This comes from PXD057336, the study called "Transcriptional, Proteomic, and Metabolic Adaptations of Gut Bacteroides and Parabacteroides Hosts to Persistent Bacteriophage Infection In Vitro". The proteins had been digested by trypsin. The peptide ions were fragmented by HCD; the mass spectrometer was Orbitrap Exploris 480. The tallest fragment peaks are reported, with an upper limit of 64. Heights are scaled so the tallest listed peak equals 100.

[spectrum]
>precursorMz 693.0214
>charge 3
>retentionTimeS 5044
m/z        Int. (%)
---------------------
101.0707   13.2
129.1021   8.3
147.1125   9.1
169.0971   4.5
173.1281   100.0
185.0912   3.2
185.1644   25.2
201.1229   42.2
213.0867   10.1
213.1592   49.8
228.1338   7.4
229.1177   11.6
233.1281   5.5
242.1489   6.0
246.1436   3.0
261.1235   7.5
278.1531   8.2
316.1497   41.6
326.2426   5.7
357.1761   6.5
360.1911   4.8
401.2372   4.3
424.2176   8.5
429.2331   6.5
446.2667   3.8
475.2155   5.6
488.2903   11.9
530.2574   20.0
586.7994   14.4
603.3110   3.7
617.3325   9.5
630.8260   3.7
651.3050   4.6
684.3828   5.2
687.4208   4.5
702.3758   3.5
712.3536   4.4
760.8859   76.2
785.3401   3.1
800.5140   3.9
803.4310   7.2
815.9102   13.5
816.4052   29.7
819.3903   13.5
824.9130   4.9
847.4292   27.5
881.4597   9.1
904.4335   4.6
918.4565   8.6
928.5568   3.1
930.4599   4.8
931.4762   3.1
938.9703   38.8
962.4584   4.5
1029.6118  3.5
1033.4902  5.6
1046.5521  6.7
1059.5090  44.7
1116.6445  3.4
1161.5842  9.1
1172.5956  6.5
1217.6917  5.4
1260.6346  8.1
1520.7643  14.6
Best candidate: SLDLQPYVDKVSDEPLMK - 99%
Modifications: none | Error: -1.2 ppm | Bond coverage: 14 of 17 | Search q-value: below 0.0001 | Observed mass: 2076.042 Da | Order not fixed by the main ion series: S1-L2, S12-D13, P15-L16
What each peak is: [(147.11, "y1"), (278.15, "y2"), (488.29, "y4"), (617.33, "y5"), (819.39, "y7"), (918.46, "y8"), (1046.55, "y9"), (1161.58, "y10"), (630.83, "y11++"), (712.35, "y12++"), (1520.76, "y13"), (760.89, "y13++"), (824.91, "y14++"), (881.46, "y15++"), (938.97, "y16++"), (201.12, "b2"), (316.15, "b3"), (429.23, "b4"), (129.10, "y1-H2O"), (261.12, "y2-NH3"), (815.91, "y14-H2O++"), (816.41, "y14-NH3++"), (930.46, "y16-NH3++"), (173.13, "a2"), (401.24, "a4"), (229.12, "int(LD)"), (242.15, "int(LQ)"), (357.18, "int(DLQ)"), (360.19, "int(PYV)"), (475.22, "int(PYVD)"), (603.31, "int(PYVDK)"), (702.38, "int(PYVDKV)"), (101.07, "immonium Q")]
Probably co-isolated: VILPDPVFNDQK (2+, m/z 692.88): b2 213.16, b3 326.24, y5 651.31, y7 847.43, y8 962.46, y9 1059.51, y10 1172.60